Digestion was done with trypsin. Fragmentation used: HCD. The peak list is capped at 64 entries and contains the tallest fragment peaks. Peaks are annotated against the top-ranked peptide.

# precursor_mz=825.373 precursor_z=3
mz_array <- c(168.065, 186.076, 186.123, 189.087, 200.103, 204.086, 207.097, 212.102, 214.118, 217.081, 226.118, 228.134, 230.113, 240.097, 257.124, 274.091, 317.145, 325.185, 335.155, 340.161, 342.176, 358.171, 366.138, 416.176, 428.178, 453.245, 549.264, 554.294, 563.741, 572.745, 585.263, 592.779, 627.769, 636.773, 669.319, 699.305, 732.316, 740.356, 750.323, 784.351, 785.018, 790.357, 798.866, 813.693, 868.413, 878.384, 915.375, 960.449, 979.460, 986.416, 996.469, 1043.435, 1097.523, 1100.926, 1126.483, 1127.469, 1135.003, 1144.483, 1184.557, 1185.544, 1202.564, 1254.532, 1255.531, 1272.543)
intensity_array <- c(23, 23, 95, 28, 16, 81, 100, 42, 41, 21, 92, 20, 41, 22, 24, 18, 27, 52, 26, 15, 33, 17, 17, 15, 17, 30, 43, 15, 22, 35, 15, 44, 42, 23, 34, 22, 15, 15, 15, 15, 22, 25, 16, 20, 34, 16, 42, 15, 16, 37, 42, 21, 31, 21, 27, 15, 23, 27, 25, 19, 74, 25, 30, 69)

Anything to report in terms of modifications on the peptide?
No.

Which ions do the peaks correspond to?
207.10  y2
186.12  a2
226.12  int(QP)
1202.56  y11
1272.54  b12
325.19  int(PQV)
915.38  b8
212.10  int(TQ-H2O)
214.12  b2
230.11  int(TQ)
986.42  b9
669.32  int(PQVQTD)
342.18  b3
1255.53  b12-H2O isotope
453.25  int(QPQV)
189.09  y2-H2O
317.15  y3-H2O
1126.48  b11-H2O
1144.48  b11
335.16  y3
1254.53  b12-H2O
1184.56  y11-H2O
257.12  int(QQ)
699.31  b6
217.08  int(SE)
1043.44  b10
228.13  int(VQ)
1185.54  y11-NH3
358.17  int(QQT)
200.10  int(AQ)
878.38  y8
750.32  y7
554.29  int(PQVQT)
340.16  int(QQT-H2O)
585.26  b5
416.18  int(QTDA)
732.32  y7-H2O

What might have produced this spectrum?
NVQQDNSEAGTQPQVQTDAQQTS
Certainty: high, 99%

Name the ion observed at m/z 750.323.
The signal at m/z 750.323 corresponds to y7, namely the last 7 residues (TDAQQTS), charge 1+.